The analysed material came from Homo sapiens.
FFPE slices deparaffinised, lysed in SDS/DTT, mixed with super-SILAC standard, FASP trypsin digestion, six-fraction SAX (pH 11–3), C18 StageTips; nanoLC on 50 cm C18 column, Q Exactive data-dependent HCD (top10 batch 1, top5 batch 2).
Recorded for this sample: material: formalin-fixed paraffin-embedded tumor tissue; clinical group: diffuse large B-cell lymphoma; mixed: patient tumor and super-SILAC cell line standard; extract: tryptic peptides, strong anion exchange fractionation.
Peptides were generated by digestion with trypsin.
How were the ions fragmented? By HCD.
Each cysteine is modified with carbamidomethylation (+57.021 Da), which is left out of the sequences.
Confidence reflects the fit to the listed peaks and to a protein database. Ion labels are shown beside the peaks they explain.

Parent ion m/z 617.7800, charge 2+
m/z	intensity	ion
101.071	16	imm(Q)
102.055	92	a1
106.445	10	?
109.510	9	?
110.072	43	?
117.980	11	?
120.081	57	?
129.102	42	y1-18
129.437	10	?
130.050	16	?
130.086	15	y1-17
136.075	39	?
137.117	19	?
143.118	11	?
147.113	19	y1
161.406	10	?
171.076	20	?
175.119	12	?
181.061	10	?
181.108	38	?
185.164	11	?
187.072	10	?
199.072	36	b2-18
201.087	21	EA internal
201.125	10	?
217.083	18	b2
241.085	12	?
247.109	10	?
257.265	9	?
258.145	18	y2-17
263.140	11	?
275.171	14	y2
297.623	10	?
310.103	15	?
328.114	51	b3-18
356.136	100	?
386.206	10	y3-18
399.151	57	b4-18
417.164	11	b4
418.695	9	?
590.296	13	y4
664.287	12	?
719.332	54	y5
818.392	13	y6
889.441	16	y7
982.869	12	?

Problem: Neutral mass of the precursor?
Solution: 1233.545 Da = 2 × (m/z − 1.00728).

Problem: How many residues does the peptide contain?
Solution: 10 residues in total.

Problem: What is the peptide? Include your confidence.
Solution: ESEAVEWQ(deam)QK
Confidence in the match: very likely

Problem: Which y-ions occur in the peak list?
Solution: y1, y2, y4, y5, y6 and y7.

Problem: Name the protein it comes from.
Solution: Moesin (MSN, P26038), residues 439 to 448.

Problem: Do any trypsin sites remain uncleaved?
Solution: It has none.